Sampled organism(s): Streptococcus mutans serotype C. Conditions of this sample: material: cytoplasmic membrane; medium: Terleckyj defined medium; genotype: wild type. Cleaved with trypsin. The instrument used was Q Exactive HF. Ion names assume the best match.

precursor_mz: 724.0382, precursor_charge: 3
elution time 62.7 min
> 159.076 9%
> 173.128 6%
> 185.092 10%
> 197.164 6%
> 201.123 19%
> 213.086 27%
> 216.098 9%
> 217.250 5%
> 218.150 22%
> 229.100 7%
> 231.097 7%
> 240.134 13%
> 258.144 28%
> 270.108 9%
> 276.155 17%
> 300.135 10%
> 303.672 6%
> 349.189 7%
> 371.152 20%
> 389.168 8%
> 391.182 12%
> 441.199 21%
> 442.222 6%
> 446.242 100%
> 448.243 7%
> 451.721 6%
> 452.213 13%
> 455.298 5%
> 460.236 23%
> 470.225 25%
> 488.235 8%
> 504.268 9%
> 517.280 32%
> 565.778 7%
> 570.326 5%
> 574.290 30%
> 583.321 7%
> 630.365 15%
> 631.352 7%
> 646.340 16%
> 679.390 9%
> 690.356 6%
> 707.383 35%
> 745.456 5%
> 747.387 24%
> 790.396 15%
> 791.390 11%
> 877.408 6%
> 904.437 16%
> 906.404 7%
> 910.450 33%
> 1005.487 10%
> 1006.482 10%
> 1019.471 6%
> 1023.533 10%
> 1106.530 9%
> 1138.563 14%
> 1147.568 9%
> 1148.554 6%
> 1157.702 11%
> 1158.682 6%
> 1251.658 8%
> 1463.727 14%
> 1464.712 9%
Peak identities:
276.16  y2 +EK
391.18  y3 +D
504.27  y4 +L
646.34  y6 +AA
747.39  y7 +T
910.45  y8 +Y
1023.53  y9 +I
1138.56  y10 +D
1463.73  y13 +PDI
570.33  b5
707.38  b6 +H
460.24  b8²⁺ +PD
1147.57  b10 +ID
574.29  b10²⁺
258.14  y2-H2O
690.36  b6-NH3
451.72  b8-NH3²⁺
565.78  b10-NH3²⁺
679.39  a6
441.20  int(PDID)
Putative peptide: KLQEAHPDIDIYTAALDEK (confident, 99%)
Observed mass: 2169.093 Da